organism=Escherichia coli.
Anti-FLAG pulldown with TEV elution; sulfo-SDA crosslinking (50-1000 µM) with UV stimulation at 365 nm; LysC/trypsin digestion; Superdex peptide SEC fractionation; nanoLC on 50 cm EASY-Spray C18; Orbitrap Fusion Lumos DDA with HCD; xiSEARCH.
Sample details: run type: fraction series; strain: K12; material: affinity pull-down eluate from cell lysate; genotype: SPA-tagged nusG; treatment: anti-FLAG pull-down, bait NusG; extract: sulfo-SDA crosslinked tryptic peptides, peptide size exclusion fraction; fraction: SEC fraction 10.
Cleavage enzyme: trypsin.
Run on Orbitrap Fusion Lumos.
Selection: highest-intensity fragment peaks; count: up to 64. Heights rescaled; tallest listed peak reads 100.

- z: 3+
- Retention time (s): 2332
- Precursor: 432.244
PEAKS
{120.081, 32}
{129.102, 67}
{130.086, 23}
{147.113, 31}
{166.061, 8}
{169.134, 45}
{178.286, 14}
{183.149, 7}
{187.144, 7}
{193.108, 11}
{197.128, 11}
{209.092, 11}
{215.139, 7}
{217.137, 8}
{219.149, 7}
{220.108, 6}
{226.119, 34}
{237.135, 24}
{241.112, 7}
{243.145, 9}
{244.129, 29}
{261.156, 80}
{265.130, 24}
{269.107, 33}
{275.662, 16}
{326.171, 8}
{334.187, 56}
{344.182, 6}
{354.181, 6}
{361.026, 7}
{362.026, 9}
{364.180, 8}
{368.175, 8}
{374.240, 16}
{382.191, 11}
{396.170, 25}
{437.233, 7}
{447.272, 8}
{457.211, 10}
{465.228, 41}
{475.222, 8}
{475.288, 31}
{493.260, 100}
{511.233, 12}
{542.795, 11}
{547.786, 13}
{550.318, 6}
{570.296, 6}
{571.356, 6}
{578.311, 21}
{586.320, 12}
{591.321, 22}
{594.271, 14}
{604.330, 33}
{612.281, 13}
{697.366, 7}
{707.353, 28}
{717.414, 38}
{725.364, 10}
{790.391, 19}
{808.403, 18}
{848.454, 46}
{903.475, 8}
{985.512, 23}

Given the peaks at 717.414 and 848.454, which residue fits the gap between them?
Observed difference: 131.040. Matching residue: methionine (M). Residue mass: 131.040.

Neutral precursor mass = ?
M = (m/z − 1.00728) × 3 = 1293.710 Da.

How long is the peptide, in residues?
Its length is 11 residues.

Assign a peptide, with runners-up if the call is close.
IPVHMIETINK (confidence 0.99)

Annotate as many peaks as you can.
129.102 = y1-H2O+; 130.086 = y1-NH3+; 147.113 = y1+; 169.134 = int. PV-CO; 183.149 = a2+; 187.144 = int. TI-CO; 197.128 = int. PV; 215.139 = int. TI; 237.135 = int. VH; 241.112 = int. HM-CO; 243.145 = y2-H2O+; 244.129 = y2-NH3+; 261.156 = y2+; 269.107 = int. HM; 326.171 = int. IET-H2O; 334.187 = int. PVH; 344.182 = int. IET; 368.175 = int. VHM; 374.240 = y3+; 382.191 = int. HMI; 447.272 = b4+; 465.228 = int. PVHM; 475.222 = int. MIET; 475.288 = y4+; 493.260 = y8++; 511.233 = int. HMIE; 542.795 = y9++; 550.318 = a5+; 578.311 = b5+; 586.320 = y5-H2O+; 591.321 = y10++; 604.330 = y5+; 707.353 = int. PVHMIE; 717.414 = y6+; 848.454 = y7+; 903.475 = b8-H2O+; 985.512 = y8+